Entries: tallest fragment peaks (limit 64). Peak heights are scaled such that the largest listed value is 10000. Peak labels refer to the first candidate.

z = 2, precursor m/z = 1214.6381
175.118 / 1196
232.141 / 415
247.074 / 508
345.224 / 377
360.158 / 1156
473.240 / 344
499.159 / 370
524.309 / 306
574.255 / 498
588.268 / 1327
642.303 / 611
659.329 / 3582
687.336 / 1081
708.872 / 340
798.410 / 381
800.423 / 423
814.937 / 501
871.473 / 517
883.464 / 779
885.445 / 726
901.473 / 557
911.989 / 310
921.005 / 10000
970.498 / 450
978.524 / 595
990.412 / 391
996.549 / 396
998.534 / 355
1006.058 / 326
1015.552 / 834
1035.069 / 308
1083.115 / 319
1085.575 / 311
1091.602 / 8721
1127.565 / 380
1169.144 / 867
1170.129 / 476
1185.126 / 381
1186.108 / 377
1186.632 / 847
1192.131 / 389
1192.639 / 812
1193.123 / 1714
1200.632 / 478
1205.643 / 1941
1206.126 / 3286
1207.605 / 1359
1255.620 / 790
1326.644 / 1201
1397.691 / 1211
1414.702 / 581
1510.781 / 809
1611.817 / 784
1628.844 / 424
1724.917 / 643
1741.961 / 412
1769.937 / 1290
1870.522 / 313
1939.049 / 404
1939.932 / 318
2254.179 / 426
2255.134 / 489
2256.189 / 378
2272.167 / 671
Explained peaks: y1 at 175.118, y2 at 232.141, b2 at 247.074, y3 at 345.224, b3 at 360.158, b4 at 473.240, b5 at 588.268, y6-NH3 at 642.303, y6 at 659.329, b6 at 687.336, y7-NH3 at 798.410, b7 at 800.423, y15^2 at 814.937, y16^2 at 871.473, b8-H2O at 883.464, b8 at 901.473, y17-H2O^2 at 911.989, y17^2 at 921.005, y18^2 at 978.524, b9-H2O at 996.549, y9-NH3 at 998.534, y9 at 1015.552, y19^2 at 1035.069, y20-NH3^2 at 1083.115, b10 at 1085.575, y20^2 at 1091.602, b21^2 at 1127.565, precursor-H2O^2 at 1205.643, precursor-NH3^2 at 1206.126, y11-NH3 at 1255.620, y12-NH3 at 1326.644, y13-NH3 at 1397.691, y13 at 1414.702, y14-NH3 at 1510.781, y15-NH3 at 1611.817, y15 at 1628.844, y16-NH3 at 1724.917, y16 at 1741.961, b16 at 1769.937, y18-NH3 at 1939.049, b21 at 2254.179
Interpretation: MDILDVLTLAAQELSRPGC(+57.02)LGR (prob. 99%)
Modified residues: carbamidomethylation on C19
Formula: C103H178N30O33S2
Calculated monoisotopic mass: 2427.2614 Da
Explained intensity: 79%
From protein: Telomere length regulation protein TEL2 homolog (TELO2, Q9Y4R8)
Protein's organism: Homo sapiens

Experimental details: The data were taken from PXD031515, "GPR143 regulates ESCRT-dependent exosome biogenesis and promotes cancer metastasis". This one is from Homo sapiens. Measurements were performed with Q Exactive as the instrument.